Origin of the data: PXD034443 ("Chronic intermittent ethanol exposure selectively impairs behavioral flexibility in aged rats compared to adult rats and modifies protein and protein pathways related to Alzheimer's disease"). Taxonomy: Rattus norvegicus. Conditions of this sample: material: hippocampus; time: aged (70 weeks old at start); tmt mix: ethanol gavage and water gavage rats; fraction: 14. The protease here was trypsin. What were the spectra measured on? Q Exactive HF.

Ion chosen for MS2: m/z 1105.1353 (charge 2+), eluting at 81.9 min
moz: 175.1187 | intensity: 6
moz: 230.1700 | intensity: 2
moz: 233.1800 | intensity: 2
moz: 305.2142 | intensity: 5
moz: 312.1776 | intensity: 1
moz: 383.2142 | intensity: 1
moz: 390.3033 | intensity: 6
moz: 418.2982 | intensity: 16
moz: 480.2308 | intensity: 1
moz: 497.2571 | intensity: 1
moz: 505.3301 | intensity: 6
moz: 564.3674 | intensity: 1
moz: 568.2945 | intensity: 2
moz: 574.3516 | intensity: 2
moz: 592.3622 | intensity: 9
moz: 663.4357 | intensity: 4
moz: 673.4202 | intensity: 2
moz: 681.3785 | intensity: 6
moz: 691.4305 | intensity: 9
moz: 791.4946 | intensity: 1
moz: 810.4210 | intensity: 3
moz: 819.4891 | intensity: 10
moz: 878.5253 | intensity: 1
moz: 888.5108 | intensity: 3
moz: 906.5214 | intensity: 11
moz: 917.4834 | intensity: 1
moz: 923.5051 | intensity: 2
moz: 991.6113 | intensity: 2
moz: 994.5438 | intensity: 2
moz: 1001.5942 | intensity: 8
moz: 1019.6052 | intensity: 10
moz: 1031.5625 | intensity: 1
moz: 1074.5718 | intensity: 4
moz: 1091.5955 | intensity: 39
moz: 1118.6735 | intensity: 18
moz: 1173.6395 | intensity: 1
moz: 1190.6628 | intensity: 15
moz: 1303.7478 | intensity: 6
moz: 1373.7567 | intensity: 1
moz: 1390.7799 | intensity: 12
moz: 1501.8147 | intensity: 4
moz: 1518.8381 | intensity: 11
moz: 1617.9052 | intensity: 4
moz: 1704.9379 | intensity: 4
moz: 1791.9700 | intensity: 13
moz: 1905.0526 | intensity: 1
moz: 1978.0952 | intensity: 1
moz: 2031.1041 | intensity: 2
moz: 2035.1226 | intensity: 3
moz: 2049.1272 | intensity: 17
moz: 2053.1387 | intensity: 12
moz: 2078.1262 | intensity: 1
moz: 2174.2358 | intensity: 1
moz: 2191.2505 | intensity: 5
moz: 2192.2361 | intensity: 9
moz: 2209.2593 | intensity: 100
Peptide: [TMTpro]-ISSVQSIVPALEIANAHR, probability 0.99
Chemical formula: C91[13C]7H166N26[15N]2O29; Calculated mass: 2208.2551 Da; Precursor error: +0.4 ppm; Share of listed intensity explained: 86%; Cleavages seen: 17 of 17; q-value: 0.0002; Residues the ladder does not order: none
Ion assignments:
* 175.1187 = y1+
* 305.2142 = tag ion
* 312.1776 = y2+
* 383.2142 = y3+
* 390.3033 = a1+
* 418.2982 = b1+
* 480.2308 = y4-NH3+
* 497.2571 = y4+
* 505.3301 = b2+
* 564.3674 = a3+
* 568.2945 = y5+
* 574.3516 = b3-H2O+
* 592.3622 = b3+
* 663.4357 = a4+
* 673.4202 = b4-H2O+
* 681.3785 = y6+
* 691.4305 = b4+
* 791.4946 = a5+
* 810.4210 = y7+
* 819.4891 = b5+
* 878.5253 = a6+
* 888.5108 = b6-H2O+
* 906.5214 = b6+
* 923.5051 = y8+
* 991.6113 = a7+
* 994.5438 = y9+
* 1001.5942 = b7-H2O+
* 1019.6052 = b7+
* 1074.5718 = y10-NH3+
* 1091.5955 = y10+
* 1118.6735 = b8+
* 1173.6395 = y11-NH3+
* 1190.6628 = y11+
* 1303.7478 = y12+
* 1373.7567 = y13-NH3+
* 1390.7799 = y13+
* 1501.8147 = y14-NH3+
* 1518.8381 = y14+
* 1617.9052 = y15+
* 1704.9379 = y16+
* 1791.9700 = y17+
* 2209.2593 = precursor+